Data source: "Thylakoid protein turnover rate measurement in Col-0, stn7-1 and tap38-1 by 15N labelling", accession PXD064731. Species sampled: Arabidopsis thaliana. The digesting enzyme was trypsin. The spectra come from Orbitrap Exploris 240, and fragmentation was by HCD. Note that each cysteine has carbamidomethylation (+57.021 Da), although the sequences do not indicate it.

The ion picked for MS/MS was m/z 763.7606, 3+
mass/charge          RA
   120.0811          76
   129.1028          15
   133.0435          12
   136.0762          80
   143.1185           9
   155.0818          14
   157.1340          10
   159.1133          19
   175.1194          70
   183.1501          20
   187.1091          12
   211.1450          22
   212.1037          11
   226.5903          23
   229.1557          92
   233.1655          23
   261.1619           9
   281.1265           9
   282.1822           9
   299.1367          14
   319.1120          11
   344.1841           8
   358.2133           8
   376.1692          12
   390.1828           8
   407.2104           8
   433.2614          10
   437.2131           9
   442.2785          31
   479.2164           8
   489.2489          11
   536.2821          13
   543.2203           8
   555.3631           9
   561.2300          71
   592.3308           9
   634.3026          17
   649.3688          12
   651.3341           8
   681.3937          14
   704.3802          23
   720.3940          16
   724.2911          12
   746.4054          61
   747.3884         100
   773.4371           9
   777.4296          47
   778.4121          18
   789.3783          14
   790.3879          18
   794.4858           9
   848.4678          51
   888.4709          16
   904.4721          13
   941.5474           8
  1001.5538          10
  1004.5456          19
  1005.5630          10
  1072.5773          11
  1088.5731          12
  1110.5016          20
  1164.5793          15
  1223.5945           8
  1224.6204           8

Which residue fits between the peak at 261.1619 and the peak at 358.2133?
The gap comes to 97.0514. The residue that fits is proline (P), residue mass 97.0528.

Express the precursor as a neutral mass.
The expression (m/z − 1.00728) × 3 evaluates to 2288.260 Da.

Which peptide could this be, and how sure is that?
IFPIALSQALACGVAGAIVFDR
Match probability: 99%

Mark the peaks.
imm. F = 120.0811; imm. C(cam) = 133.0435; y1 = 175.1194; a2 = 233.1655; b2 = 261.1619; internal PIA = 282.1822; b3 = 358.2133; y3 = 437.2131; y4 = 536.2821; y5 = 649.3688; y6 = 720.3940; y7 = 777.4296; y8 = 848.4678; b9 = 941.5474; y10 = 1004.5456; y21++ = 1088.5731; y11 = 1164.5793

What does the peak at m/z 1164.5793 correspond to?
m/z 1164.5793 is due to y11, that is, the last 11 residues (CGVAGAIVFDR), charge 1+.

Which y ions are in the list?
y1, y3, y4, y5, y6, y7, y8, y10, y11 and y21.

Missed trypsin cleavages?
No.

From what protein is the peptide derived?
Inorganic phosphate transporter 2-1, chloroplastic (PHT2-1, Q38954), residues 352 to 373; it is shared, with other genes numbering 3.